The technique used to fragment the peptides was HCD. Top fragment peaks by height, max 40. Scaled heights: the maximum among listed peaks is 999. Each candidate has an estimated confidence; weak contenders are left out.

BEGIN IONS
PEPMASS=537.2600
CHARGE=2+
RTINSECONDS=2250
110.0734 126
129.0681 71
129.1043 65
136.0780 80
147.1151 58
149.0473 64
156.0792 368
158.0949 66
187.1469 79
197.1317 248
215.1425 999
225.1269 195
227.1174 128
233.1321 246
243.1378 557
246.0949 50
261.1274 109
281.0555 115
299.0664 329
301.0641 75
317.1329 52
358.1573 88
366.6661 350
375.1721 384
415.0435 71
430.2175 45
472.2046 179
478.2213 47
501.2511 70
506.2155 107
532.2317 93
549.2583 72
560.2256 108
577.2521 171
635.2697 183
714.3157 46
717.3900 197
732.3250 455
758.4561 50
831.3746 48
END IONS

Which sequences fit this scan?
  EIVPYNMAH [0.99]

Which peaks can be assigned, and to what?
110.0734 Imm-H, 136.0780 Imm-Y, 156.0792 y1, 197.1317 int VP, 215.1425 a2, 225.1269 b2-H2O, 227.1174 y2, 233.1321 int PY-CO, 243.1378 b2, 246.0949 int NM, 261.1274 int PY, 317.1329 int NMA, 358.1573 y3, 366.6661 y6^2, 375.1721 int PYN, 472.2046 y4, 506.2155 int PYNM, 577.2521 int PYNMA, 635.2697 y5, 732.3250 y6

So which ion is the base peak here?
Peak m/z 215.1425 -> a2: the first 2 residues (EI), charge 1+, minus CO.

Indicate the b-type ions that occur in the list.
b2.

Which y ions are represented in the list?
y1, y2, y3, y4, y5 and y6.

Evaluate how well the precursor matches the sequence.
The calculated m/z equals 537.2579; accordingly, the error equals +4.0 ppm.